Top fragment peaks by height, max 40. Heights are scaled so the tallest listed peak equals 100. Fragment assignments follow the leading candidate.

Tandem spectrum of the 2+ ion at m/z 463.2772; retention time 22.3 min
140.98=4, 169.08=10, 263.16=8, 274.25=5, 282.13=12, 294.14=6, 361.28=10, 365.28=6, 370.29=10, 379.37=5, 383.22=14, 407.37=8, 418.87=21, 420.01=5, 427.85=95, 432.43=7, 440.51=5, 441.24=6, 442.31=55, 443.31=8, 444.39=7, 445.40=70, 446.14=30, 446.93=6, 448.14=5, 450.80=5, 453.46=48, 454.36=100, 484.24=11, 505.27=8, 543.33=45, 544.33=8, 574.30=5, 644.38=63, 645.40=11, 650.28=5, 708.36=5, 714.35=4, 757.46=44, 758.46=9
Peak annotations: 442.31 y4 | 543.33 y5 | 644.38 y6 | 757.46 y7 | 379.37 y7(2+) | 427.85 y8(2+) | 169.08 b2 | 282.13 b3 | 383.22 b4 | 484.24 b5 | 263.16 y5-18(2+) | 370.29 y7-18(2+) | 418.87 y8-18(2+) | 365.28 b4-18 | 454.36 precursor-18(2+) | 443.31 y4 13C | 544.33 y5 13C | 645.40 y6 13C | 758.46 y7 13C
Candidates:
  APLTTPVAR, probability 0.99
Modifications: none
Molecular formula: C41H72N12O12
Error: +0.6 ppm
Explained intensity: 68%
Backbone bonds with an ion: 5 of 8
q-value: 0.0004
Measured neutral mass: 924.540 Da
Order not fixed by the main ion series: P6-R9

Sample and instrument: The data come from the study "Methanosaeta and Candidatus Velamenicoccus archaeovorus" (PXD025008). Sample details: run type: fraction series; organism: Methanosaeta and Candidatus Velamenicoccus archaeovorus (enrichment culture); material: cells; medium: methanogenic medium with limonene as carbon source; extract: 10 000 S pellet (10kS cells); fraction: gel slice 01. Digestion protease: trypsin. Instrument used: LTQ Orbitrap Velos. Fragmentation used: CID. Fragment masses are of low resolution, good to about 0.5 m/z.